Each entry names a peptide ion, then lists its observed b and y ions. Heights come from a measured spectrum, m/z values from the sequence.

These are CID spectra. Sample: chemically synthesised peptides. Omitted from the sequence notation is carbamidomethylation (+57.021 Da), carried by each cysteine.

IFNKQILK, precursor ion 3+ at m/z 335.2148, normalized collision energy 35
147.113	30	y1
251.173	20	y4(2+)
260.197	40	y2
261.160	80	b2
315.221	20	y5(2+)
316.182	20	b5(2+)
372.724	480	b6(2+)
373.281	50	y3
429.266	20	b7(2+)
445.777	999	y7(2+)
501.340	30	y4
503.298	20	b4

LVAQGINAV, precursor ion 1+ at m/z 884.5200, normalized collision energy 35
284.197	30	b3
412.255	60	b4
469.277	120	b5
473.272	40	y5
582.361	310	b6
601.330	320	y6
672.367	500	y7
696.404	210	b7
767.441	999	b8

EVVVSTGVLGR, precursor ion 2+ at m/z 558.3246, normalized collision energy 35
175.119	30	y1
229.118	150	b2
232.140	110	y2
328.187	230	b3
345.224	240	y3
394.735	150	y8(2+)
427.255	270	b4
444.293	300	y4
493.803	30	y10(2+)
501.314	749	y5
514.287	220	b5
602.362	579	y6
615.335	90	b6
672.356	30	b7
689.394	999	y7
771.425	60	b8
788.462	509	y8
884.509	50	b9
887.531	270	y9
941.530	30	b10

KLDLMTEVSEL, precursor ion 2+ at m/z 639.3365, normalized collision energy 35
242.186	20	b2
261.145	80	y2
348.177	290	y3
357.213	40	b3
416.218	10	b7(2+)
447.245	150	y4
465.752	60	b8(2+)
470.297	160	b4
509.268	160	b9(2+)
573.789	569	b10(2+)
576.288	140	y5
601.338	410	b5
677.335	310	y6
702.385	200	b6
808.376	110	y7
831.428	320	b7
921.460	40	y8
930.496	999	b8
1017.529	360	b9
1036.487	20	y9
1146.571	380	b10